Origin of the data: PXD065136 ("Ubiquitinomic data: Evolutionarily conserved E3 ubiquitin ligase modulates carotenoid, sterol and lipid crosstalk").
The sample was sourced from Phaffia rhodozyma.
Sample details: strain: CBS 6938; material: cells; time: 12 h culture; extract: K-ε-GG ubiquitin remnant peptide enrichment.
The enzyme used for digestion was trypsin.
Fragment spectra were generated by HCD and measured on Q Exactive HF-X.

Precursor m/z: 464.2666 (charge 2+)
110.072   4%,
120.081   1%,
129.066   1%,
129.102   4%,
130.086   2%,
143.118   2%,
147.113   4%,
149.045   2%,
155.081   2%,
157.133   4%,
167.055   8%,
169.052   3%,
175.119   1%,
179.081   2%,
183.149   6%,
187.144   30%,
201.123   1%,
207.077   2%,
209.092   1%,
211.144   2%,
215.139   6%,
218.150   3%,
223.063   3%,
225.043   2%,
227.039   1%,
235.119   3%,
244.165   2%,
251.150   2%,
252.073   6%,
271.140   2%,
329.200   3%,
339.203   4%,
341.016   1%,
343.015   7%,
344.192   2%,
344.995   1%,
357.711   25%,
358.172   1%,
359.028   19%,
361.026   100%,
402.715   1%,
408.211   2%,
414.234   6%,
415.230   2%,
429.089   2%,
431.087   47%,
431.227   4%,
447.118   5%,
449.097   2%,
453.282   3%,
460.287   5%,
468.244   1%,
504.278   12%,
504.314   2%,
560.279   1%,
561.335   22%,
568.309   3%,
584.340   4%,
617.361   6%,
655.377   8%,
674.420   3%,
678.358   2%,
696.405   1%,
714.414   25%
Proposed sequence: [Gln->pyro-Glu]-QAAITK[GG]AK (0.90)
Molecular formula: C40H70N12O13 | Bond coverage: 5 of 7 | Neutral mass: 926.519 Da | Residues whose order the peaks leave open: Q1-A3
Annotated peaks: 561.34 (y4) | 460.29 (y3) | 129.10 (y1-H2O) | 147.11 (y1) | 329.20 (y5-NH3²⁺) | 218.15 (y2) | 674.42 (y5) | 130.09 (y1-NH3) | 155.08 (a2) | 468.24 (b5) | 201.12 (y2-NH3)